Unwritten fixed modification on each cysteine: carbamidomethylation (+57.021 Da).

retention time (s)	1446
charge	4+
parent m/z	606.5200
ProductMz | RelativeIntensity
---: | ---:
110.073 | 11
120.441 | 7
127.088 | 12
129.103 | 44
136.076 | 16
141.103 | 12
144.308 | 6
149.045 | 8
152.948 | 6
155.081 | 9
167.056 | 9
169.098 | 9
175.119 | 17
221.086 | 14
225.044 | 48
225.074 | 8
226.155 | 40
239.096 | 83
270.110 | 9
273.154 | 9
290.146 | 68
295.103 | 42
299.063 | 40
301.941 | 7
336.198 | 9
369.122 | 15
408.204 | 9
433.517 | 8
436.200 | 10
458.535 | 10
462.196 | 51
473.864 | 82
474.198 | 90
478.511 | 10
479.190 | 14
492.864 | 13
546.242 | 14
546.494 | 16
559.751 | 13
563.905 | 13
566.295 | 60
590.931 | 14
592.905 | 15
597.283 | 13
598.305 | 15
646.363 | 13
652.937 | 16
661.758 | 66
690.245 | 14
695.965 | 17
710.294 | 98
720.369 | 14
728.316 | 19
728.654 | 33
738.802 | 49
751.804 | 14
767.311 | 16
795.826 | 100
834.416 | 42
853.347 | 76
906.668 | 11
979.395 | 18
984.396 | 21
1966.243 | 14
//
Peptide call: (+42.01)-KAPKPDGPGGGPGGSHMGGNYGDDR (confidence 85%); or KAPK(+42.01)PDGPGGGPGGSHMGGNYGDDR (confidence 5%)
Modified residues: acetylation on the N-terminus | Molecular formula: C100H151N33O36S | Calculated monoisotopic mass: 2422.0720 Da | Error: -8.7 ppm | Matched intensity: 55% | Bonds covered: 12 of 24 | Protein match: RNA-binding protein FUS (FUS, P35637) | Organism: Homo sapiens
Identified fragments (first sequence): 110.073 (immonium H); 127.088 (int. GP-CO); 136.076 (immonium Y); 141.103 (int. AP-CO); 155.081 (int. GP); 169.098 (int. AP); 175.119 (y1); 226.155 (int. PK); 270.110 (int. PDG); 290.146 (y2); 462.196 (y4); 473.864 (y14^3); 474.198 (y14^3 M+1); 492.864 (y15^3); 546.242 (y23^4); 546.494 (y23^4 M+1); 652.937 (y21^3); 661.758 (y13^2); 710.294 (y14^2); 720.369 (b16^2); 738.802 (y15^2); 767.311 (y16^2); 795.826 (y17^2); 853.347 (y8); 984.396 (y9)

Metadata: Species sampled: Homo sapiens. The fragmentation method was HCD.